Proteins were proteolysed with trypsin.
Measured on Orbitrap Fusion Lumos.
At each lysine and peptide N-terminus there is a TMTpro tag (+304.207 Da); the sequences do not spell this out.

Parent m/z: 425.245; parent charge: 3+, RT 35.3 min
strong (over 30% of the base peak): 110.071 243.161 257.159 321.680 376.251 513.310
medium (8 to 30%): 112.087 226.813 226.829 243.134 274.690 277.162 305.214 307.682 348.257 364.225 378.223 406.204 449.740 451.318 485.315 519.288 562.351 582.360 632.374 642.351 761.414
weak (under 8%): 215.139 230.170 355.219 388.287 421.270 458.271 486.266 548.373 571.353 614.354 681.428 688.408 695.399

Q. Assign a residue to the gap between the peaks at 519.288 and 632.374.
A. They sit 113.086 apart, and that matches leucine or isoleucine (L/I) (residue mass 113.084).

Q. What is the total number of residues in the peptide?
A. 9 residues.

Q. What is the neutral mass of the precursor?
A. That works out to 1272.713 Da: (m/z − 1.00728) × 3.

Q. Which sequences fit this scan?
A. AHEIGVSTR (prob. 90%)

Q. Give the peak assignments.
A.
mz,ion
376.251,b1
321.680,b3++
257.159,b2++
110.071,Imm-H
513.310,b2
519.288,y5
112.087,Imm-R-NH3
642.351,b3
307.682,y6-H2O++
348.257,a1
305.214,tag ion
378.223,b4++
632.374,y6
485.315,a2
243.134,int EI
761.414,y7
449.740,y8++
215.139,int EI-CO
614.354,a3

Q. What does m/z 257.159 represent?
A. m/z: 257.159 | Ion: b2++ | Description: the first 2 residues (AH), charge 2+

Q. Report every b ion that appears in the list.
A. b1, b2, b3 and b4.

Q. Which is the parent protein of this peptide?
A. Putative kinase (Bd3162, Q6MIJ4), residues 98 to 106.